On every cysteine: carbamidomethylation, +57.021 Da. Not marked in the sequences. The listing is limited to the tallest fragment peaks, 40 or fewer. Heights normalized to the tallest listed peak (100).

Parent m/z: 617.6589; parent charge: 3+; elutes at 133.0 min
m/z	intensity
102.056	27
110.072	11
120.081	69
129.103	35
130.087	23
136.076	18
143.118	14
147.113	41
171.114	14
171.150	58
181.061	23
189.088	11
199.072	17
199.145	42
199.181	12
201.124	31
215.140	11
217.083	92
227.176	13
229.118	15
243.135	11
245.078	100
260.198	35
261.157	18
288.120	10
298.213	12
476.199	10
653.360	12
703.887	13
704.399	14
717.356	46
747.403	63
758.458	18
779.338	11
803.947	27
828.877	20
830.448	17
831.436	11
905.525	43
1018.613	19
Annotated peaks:
147.113 → y1
260.198 → y2
758.458 → y6
905.525 → y7
1018.613 → y8
653.360 → y11(2+)
703.887 → y12(2+)
747.403 → y13(2+)
803.947 → y14(2+)
245.078 → b2
129.103 → y1-H2O
130.087 → y1-NH3
217.083 → a2
189.088 → internal ST
201.124 → internal IS
215.140 → internal EI-CO
229.118 → internal DL
243.135 → internal EI
288.120 → internal TDA
102.056 → immonium E
120.081 → immonium F
Sequences that fit:
1) DEISTTDAIFVQRDLK (prob. 99%)
Share of listed intensity explained: 65%
Bond coverage: 9 of 15
From protein: Plasminogen activator inhibitor 1 (SERPINE1, P05121)
Protein's organism: Homo sapiens
Observed mass: 1849.955 Da

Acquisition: The sample was taken from Homo sapiens. The sample: method: Q Exactive, LC-MS/MS. Proteolysis: trypsin. Note that fragmentation was by HCD.